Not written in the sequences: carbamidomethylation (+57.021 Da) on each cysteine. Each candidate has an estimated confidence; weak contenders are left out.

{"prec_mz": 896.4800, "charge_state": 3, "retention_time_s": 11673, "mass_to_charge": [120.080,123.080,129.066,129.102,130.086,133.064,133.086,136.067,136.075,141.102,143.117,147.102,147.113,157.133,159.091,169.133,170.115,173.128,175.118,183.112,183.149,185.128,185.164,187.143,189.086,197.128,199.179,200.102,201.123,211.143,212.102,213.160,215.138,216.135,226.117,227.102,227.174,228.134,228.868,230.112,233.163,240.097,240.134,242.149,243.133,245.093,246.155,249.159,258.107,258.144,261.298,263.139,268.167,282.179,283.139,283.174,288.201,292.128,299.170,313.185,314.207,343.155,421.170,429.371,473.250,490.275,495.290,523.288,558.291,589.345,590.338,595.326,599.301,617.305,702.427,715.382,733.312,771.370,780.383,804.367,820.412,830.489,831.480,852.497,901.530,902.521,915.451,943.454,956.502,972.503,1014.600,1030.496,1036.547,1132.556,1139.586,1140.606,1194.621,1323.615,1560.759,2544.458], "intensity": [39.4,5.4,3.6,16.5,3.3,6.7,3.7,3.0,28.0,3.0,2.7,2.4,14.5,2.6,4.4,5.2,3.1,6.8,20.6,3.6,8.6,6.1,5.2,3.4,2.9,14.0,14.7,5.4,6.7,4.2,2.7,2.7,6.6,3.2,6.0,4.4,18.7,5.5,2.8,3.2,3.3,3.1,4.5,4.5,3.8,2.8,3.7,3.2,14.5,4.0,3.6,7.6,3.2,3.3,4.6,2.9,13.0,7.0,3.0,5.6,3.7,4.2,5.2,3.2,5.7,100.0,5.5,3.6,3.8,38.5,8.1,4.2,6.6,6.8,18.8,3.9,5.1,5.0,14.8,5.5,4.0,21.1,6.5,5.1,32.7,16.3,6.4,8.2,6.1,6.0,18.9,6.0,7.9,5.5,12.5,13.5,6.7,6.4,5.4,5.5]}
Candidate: LLSTDSPPASGLYQEILAQLVPFAR with an M+1 precursor
Match probability: 85%
Lower-ranked matches: LLSTDSPPASGLYQ[Deamidated]EILAQLVPFAR (5%)
PTMs: none; Theoretical neutral mass: 2685.4378 Da; Share of listed intensity explained: 60%; Observed mass: 2686.418 Da (M+1 peak); Residues the ladder does not order: T4-S6, P7-L12, Y13-I16, P22-F23
Fragment assignments, assuming the first: [(175.12, "y1"), (246.16, "y2"), (490.28, "y4"), (589.35, "y5"), (702.43, "y6"), (830.49, "y7"), (901.53, "y8"), (1014.60, "y9"), (227.17, "b2"), (314.21, "b3"), (617.31, "b6"), (1139.59, "b12"), (473.25, "y4-NH3"), (599.30, "b6-H2O"), (199.18, "a2"), (157.13, "internal LA-CO"), (169.13, "internal VP-CO"), (173.13, "internal LS-CO"), (183.11, "internal LS-H2O"), (185.13, "internal LA"), (185.16, "internal LV-CO"), (189.09, "internal ST"), (197.13, "internal VP"), (200.10, "internal AQ"), (201.12, "internal LS"), (213.16, "internal LV"), (215.14, "internal EI-CO"), (230.11, "internal QE-CO"), (240.10, "internal QE-H2O"), (240.13, "internal SGL-H2O"), (242.15, "internal QL"), (243.13, "internal EI"), (258.11, "internal QE"), (258.14, "internal SGL"), (292.13, "internal YQ"), (313.19, "internal LAQ"), (421.17, "internal YQE"), (523.29, "internal PPASGL"), (120.08, "imm F"), (136.08, "imm Y")]

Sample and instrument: Sampled organism(s): Homo sapiens. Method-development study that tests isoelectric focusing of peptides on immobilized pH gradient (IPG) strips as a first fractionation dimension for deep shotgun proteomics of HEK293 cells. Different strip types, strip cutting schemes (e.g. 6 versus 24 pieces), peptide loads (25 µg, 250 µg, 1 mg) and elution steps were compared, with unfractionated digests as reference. The sample: run type: fraction series; strain: HEK293; material: cells; dose: 1 mg peptide; fraction: 03. Proteolytic enzyme: trypsin. Fragmented by HCD.